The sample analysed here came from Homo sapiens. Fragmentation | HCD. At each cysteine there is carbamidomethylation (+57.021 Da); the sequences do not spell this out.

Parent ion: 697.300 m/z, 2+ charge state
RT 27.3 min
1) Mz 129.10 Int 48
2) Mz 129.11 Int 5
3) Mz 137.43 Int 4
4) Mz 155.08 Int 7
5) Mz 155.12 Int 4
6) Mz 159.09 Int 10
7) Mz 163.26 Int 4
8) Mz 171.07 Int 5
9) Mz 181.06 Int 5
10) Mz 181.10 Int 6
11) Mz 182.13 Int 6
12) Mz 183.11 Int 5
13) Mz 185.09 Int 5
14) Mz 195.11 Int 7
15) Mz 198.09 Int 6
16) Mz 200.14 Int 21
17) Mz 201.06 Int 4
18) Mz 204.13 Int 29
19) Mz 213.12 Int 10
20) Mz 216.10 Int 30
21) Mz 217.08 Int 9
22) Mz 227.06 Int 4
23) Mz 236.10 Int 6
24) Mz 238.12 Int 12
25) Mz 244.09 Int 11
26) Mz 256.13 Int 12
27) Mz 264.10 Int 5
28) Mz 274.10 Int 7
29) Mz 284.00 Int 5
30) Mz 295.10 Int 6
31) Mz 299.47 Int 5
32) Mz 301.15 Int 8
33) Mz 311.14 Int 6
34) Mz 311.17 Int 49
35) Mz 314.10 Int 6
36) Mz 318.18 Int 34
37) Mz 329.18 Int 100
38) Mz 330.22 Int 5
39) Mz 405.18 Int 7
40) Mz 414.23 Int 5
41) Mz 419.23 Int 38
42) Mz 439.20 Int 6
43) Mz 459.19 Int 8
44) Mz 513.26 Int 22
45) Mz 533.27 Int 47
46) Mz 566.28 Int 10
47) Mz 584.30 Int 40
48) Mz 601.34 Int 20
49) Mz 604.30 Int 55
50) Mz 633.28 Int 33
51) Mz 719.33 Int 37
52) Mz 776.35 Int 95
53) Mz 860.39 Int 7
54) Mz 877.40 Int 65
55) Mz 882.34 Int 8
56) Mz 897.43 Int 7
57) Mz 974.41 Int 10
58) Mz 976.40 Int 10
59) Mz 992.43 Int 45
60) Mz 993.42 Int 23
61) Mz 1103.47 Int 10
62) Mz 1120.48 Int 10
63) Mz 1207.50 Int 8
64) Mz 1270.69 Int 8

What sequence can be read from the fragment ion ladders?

Precursor m/z 697.300 at 2+ works out to 1392.585 Da neutral mass.

y series (read from the C-terminus; start 19.018, water plus a proton):
y2 204.13: +185.11 = maybe G + K; order not shown
y3 318.18: +114.05 = N
y4 419.23: +101.05 = T
y5 533.27: +114.04 = N
y6 604.30: +71.03 = A
y7 719.33: +115.03 = D
y8 776.35: +57.02 = G
y9 877.40: +101.05 = T
y10 992.43: +115.03 = D
y11 1120.48: +128.05 = Q
y12 1207.50: +87.02 = S
Subtract the last y ion from the whole peptide (MH+): 186.09 = W

From these steps alone: WSQDTGDANTN(185.11 Da).

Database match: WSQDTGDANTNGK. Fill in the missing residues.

GK accounts for the 185.11 gap (calc. 185.116).
The whole peptide comes to 1392.591 Da, against 1392.585 measured.

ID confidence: 0.99
Assigned peaks:
776.35,y8
877.40,y9
604.30,y6
129.10,y1-H2O
533.27,y5
992.43,y10
419.23,y4
719.33,y7
318.18,y3
216.10,internal SQ
204.13,y2
244.09,internal QD
974.41,y10-H2O
159.09,W immonium
1103.47,y11-NH3
1120.48,y11
217.08,internal DT
1207.50,y12
301.15,y3-NH3
274.10,internal DTG
860.39,y9-NH3
439.20,y9^2
198.09,internal SQ-H2O